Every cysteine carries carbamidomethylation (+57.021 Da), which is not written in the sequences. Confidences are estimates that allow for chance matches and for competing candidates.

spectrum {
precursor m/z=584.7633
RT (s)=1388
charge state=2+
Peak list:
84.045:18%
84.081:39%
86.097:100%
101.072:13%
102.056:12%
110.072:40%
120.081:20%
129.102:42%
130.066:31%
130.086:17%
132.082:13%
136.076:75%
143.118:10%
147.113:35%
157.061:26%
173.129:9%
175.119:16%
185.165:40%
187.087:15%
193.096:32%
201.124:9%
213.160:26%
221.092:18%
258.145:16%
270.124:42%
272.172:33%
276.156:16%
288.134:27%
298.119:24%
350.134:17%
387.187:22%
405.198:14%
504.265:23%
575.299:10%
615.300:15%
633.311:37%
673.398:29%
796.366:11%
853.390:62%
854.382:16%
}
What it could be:
- EWGYEVEEK	confident
Mods: none
Precursor error: +3.1 ppm
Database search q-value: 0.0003
Protein match: Branched-chain-amino-acid aminotransferase (ilvE, B0M927)
Protein positions: 270-278
Protein's organism: Anaerostipes caccae
Order not shown by the fragments: E1-W2
Identified fragments: y1 = 147.113; y2 = 276.156; y3 = 405.198; y4 = 504.265; y5 = 633.311; y6 = 796.366; y7 = 853.390; y1-H2O = 129.102; y1-NH3 = 130.086; y2-H2O = 258.145; y3-H2O = 387.187; y5-H2O = 615.300; b2-H2O = 298.119; a1 = 102.056; a2 = 288.134; internal GYE = 350.134; imm E-H2O = 84.045; imm K-NH3 = 84.081; imm Y = 136.076

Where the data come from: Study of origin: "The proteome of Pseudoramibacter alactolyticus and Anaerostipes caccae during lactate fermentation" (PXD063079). Species listed for the study: Anaerostipes caccae and Pseudoramibacter alactolyticus. Protease used: trypsin. Instrument: Q Exactive (fragmentation by HCD).